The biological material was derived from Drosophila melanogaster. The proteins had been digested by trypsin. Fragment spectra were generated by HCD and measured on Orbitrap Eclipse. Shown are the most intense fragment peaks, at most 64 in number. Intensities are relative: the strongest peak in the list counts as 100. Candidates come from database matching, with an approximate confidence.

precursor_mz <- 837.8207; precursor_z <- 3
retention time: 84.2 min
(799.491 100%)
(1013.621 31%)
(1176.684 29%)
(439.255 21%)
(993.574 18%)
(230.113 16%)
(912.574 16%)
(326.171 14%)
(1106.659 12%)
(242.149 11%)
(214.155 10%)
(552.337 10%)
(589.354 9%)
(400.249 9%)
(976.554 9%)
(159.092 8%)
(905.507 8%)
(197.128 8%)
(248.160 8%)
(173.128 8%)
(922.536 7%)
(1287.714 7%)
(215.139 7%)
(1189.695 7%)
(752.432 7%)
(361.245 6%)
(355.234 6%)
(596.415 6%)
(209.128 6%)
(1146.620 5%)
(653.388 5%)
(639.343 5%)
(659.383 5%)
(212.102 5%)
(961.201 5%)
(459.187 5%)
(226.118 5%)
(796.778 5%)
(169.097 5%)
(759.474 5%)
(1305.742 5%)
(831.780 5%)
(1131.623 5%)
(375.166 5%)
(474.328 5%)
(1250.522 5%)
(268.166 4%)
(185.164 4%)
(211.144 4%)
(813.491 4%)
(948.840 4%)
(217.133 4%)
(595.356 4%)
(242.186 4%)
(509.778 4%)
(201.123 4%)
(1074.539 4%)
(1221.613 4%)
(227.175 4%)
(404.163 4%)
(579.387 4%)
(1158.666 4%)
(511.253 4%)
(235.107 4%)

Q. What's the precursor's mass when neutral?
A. 2510.440 Da, where the mass equals 3 times (m/z − 1.00728).

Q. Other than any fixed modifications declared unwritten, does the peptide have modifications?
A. No modifications to list.

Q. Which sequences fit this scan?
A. QILKIYYALTQYTLPLDLITK 0.99

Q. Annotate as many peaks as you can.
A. y2 at 248.160, y3 at 361.245, y4 at 474.328, y5 at 589.354, y7 at 799.491, y7++ at 400.249, y8 at 912.574, y9 at 1013.621, y10 at 1176.684, b2 at 242.149, b3 at 355.234, b5 at 596.415, b6 at 759.474, b7 at 922.536, b8 at 993.574, b9 at 1106.659, b15++ at 905.507, y10-H2O at 1158.666, y11-NH3 at 1287.714, b5-NH3 at 579.387, b8-NH3 at 976.554, b10-H2O at 1189.695, b10-H2O++ at 595.356, b11-H2O++ at 659.383, a2 at 214.155, int LT-H2O at 197.128, int LP at 211.144, int TQ-H2O at 212.102, int LT at 215.139, int IL at 227.175, int TQ at 230.113, int YA at 235.107, int LK at 242.186, int PLD at 326.171, int LPLD at 439.255, int IYYA at 511.253, int PLDLI at 552.337, int PLDLIT at 653.388

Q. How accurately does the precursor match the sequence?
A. Error +0.1 ppm vs. calculated m/z 837.8206.

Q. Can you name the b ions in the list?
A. b2, b3, b5, b6, b7, b8, b9 and b15.

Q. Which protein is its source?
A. GH01576p (msk, Q86NK4), residues 204 to 224.

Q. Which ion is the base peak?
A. For m/z 799.491, the assignment is y7: the last 7 residues (PLDLITK), charge 1+.